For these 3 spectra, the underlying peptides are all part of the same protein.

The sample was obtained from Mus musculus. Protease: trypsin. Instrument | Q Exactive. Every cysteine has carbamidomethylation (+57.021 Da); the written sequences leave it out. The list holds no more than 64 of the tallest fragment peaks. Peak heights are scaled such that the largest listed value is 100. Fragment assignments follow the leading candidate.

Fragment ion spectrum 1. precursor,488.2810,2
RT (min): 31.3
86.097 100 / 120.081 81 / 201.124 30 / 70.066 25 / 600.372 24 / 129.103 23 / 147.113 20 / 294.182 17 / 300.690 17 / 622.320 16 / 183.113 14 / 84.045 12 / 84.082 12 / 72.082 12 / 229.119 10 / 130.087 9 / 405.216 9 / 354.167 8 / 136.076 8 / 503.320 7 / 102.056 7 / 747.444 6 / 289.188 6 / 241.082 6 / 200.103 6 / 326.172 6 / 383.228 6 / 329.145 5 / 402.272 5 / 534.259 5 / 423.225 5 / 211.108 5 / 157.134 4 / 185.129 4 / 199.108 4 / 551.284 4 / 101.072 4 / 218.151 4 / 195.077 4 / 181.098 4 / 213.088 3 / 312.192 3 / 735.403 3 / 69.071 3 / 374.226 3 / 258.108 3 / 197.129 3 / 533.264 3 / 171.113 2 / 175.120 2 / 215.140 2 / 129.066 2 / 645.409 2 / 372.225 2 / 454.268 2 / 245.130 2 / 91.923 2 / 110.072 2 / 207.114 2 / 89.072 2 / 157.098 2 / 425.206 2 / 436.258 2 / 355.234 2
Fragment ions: 147.11 -> y1, 218.15 -> y2, 289.19 -> y3, 402.27 -> y4, 503.32 -> y5, 600.37 -> y6, 300.69 -> y6(2+), 747.44 -> y7, 374.23 -> y7(2+), 229.12 -> b2, 129.10 -> y1-H2O, 130.09 -> y1-NH3, 211.11 -> b2-H2O, 102.06 -> a1, 201.12 -> a2, 157.13 -> internal-LA-CO, 171.11 -> internal-PT-CO, 181.10 -> internal-PT-H2O, 185.13 -> internal-LA, 197.13 -> internal-TL-H2O, 199.11 -> internal-PT, 215.14 -> internal-TL, 245.13 -> internal-FP, 294.18 -> internal-PTL-H2O, 312.19 -> internal-PTL, 383.23 -> internal-PTLA, 454.27 -> internal-PTLAA, 70.07 -> immonium P, 72.08 -> immonium V, 84.05 -> immonium E-H2O, 84.08 -> immonium K-NH3, 86.10 -> immonium L/I, 120.08 -> immonium F
Sequence: EVFPTLAAK (0.99)

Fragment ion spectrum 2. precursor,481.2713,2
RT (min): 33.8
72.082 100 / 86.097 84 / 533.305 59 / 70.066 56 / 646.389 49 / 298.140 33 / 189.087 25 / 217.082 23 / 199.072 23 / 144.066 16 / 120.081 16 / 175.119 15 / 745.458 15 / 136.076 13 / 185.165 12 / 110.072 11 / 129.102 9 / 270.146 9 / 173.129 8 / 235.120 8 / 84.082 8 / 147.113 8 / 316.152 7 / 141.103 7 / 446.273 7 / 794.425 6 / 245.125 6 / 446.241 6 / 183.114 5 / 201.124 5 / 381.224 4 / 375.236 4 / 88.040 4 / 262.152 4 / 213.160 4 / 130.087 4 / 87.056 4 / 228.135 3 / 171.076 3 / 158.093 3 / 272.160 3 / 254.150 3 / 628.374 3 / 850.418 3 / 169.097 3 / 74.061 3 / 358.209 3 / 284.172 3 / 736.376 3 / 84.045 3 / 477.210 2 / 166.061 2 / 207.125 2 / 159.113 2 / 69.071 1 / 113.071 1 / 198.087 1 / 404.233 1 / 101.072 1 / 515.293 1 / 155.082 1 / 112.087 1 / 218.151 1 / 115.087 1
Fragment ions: 175.12 -> y1, 262.15 -> y2, 375.24 -> y3, 446.27 -> y4, 533.31 -> y5, 646.39 -> y6, 745.46 -> y7, 217.08 -> b2, 316.15 -> b3, 158.09 -> y1-NH3, 245.13 -> y2-NH3, 358.21 -> y3-NH3, 515.29 -> y5-H2O, 628.37 -> y6-H2O, 199.07 -> b2-H2O, 298.14 -> b3-H2O, 88.04 -> a1, 189.09 -> a2, 173.13 -> internal-TV-CO, 183.11 -> internal-TV-H2O, 185.17 -> internal-VL-CO, 201.12 -> internal-TV, 213.16 -> internal-VL, 254.15 -> internal-LSA-H2O, 272.16 -> internal-LSA, 72.08 -> immonium V, 74.06 -> immonium T, 86.10 -> immonium L/I, 112.09 -> immonium R-NH3
Sequence: DTVLSALSR (0.99)

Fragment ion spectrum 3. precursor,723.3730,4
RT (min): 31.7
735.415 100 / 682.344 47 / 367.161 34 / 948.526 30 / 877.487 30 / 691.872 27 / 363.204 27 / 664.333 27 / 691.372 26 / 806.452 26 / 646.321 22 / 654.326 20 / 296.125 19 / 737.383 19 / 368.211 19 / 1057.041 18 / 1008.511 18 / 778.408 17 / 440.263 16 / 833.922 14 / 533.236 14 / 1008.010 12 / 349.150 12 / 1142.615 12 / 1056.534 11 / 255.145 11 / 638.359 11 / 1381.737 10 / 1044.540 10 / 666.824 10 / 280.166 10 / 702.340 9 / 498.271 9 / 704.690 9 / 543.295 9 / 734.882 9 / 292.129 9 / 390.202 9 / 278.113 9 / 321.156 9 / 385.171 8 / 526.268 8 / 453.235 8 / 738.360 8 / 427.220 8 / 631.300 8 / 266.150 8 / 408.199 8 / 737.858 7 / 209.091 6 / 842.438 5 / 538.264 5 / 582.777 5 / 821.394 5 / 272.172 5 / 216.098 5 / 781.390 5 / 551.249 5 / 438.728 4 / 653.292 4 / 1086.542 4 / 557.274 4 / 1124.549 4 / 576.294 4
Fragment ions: 272.17 -> y2, 440.26 -> y4, 638.36 -> y6, 735.42 -> y7, 368.21 -> y7(2+), 806.45 -> y8, 877.49 -> y9, 948.53 -> y10, 543.30 -> y11(2+), 1142.62 -> y12, 1381.74 -> y15, 691.37 -> y15(2+), 734.88 -> y16(2+), 778.41 -> y17(2+), 842.44 -> y18(2+), 1008.01 -> y21(2+), 1056.53 -> y22(2+), 704.69 -> y22(3+), 385.17 -> b4, 682.34 -> b7, 1044.54 -> b11, 255.15 -> y2-NH3, 833.92 -> y18-NH3(2+), 209.09 -> b2-H2O, 296.13 -> b3-H2O, 367.16 -> b4-H2O, 551.25 -> b6-H2O, 664.33 -> b7-H2O, 216.10 -> internal-QS, 266.15 -> internal-PPA, 292.13 -> internal-YQ, 363.20 -> internal-PPPA, 526.27 -> internal-PPPAY, 557.27 -> internal-PPAYQ, 654.33 -> internal-PPPAYQ, 691.87 -> y15(2+) iso1, 1008.51 -> y21(2+) iso1, 1057.04 -> y22(2+) iso1
Sequence: EPSAPSIPPPAYQSSPAAGHAAAPPTPAPR (0.99)

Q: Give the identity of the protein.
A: Programmed cell death 6-interacting protein (Pdcd6ip, Q9WU78).

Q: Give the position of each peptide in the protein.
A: DTVLSALSR (165-173), EVFPTLAAK (240-248), EPSAPSIPPPAYQSSPAAGHAAAPPTPAPR (716-745).

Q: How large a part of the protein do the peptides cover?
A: 48 of its 869 residues (6%).